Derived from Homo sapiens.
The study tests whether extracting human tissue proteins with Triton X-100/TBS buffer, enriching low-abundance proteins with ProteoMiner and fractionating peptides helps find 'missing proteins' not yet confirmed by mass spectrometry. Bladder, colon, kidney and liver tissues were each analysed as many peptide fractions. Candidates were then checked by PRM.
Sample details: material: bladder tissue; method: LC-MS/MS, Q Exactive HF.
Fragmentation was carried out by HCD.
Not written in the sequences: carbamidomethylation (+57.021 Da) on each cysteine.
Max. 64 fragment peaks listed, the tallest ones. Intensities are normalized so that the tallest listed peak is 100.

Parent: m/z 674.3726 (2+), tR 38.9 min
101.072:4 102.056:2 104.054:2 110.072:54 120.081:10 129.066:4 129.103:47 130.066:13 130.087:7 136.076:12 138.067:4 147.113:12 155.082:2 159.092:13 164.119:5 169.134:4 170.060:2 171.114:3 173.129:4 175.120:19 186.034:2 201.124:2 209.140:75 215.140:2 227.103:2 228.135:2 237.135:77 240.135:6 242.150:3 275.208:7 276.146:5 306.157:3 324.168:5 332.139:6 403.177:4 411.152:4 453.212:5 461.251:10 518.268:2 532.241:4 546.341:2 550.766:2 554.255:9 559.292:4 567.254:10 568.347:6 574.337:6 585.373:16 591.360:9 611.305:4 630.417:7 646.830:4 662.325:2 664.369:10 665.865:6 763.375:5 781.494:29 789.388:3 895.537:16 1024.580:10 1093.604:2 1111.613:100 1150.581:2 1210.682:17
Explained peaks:
m/z 175.120: y(1) +R
m/z 585.373: y(5)
m/z 781.494: y(7) +PV
m/z 895.537: y(8) +N
m/z 1024.580: y(9) +E
m/z 1111.613: y(10) +S
m/z 1210.682: y(11) +V
m/z 237.135: b(2) +HV
m/z 324.168: b(3) +S
m/z 453.212: b(4) +E
m/z 567.254: b(5) +N
m/z 763.375: b(7) +PV
m/z 568.347: y(5)-NH3
m/z 1093.604: y(10)-H2O
m/z 306.157: b(3)-H2O
m/z 209.140: a(2)
m/z 665.865: p-NH3^2+
m/z 173.129: TV-CO internal
m/z 201.124: TV internal
m/z 215.140: LT internal
m/z 102.056: imm. E
m/z 110.072: imm. H
Peptide: HVSENPVPLTVR
Match confidence: firm
Modifications: none
Monoisotopic mass: 1346.7306 Da
Matched intensity: 64%
Cleavages seen: 7 of 11
From protein: Leucine-rich repeat-containing protein 47 (LRRC47, Q8N1G4)
Protein's organism: Homo sapiens